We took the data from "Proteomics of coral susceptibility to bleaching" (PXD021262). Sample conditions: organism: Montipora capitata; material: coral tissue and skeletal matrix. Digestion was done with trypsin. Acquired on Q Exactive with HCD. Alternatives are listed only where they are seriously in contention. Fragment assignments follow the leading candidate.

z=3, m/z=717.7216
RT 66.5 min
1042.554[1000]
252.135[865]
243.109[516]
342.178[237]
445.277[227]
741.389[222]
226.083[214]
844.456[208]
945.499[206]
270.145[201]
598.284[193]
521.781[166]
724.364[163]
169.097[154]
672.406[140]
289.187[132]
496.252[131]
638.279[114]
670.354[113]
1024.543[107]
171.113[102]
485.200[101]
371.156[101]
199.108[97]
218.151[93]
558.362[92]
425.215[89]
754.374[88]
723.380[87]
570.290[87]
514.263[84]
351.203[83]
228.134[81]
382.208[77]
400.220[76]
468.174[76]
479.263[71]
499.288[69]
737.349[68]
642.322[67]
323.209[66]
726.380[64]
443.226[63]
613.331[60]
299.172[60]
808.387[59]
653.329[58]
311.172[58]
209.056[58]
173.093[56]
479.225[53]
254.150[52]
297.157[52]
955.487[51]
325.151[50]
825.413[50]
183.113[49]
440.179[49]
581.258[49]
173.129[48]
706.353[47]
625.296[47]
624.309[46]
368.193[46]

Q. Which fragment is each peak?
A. y2 (218.151); y3 (289.187); y5 (445.277); y6 (558.362); y7 (672.406); y9 (844.456); y10 (945.499); y11 (1042.554); y11++ (521.781); b2 (243.109); b3 (342.178); b4 (443.226); b5 (514.263); b6 (613.331); b7 (670.354); b8 (741.389); y11-H2O (1024.543); b2-NH3 (226.083); b3-NH3 (325.151); b4-H2O (425.215); b5-H2O (496.252); b7-NH3 (653.329); b8-H2O (723.380); b8-NH3 (724.364); internal AP (169.097); internal AV (171.113); internal TA (173.093); internal PT (199.108); internal QV (228.134); internal PAT-H2O (252.135); internal PAT (270.145); internal GAPA (297.157); internal AVGA (299.172); internal PTGD (371.156); internal QVTA (400.220); internal PTGDN (485.200); internal PTGDNI (598.284)

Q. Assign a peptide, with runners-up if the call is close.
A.
1) NQVTAVGAPATVPTGDNIGVAAK, 99%

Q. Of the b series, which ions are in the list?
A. b2, b3, b4, b5, b6, b7 and b8.

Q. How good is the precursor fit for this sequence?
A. Referenced to the computed m/z of 717.7183, the error is +4.6 ppm.

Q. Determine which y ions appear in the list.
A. y2, y3, y5, y6, y7, y9, y10 and y11.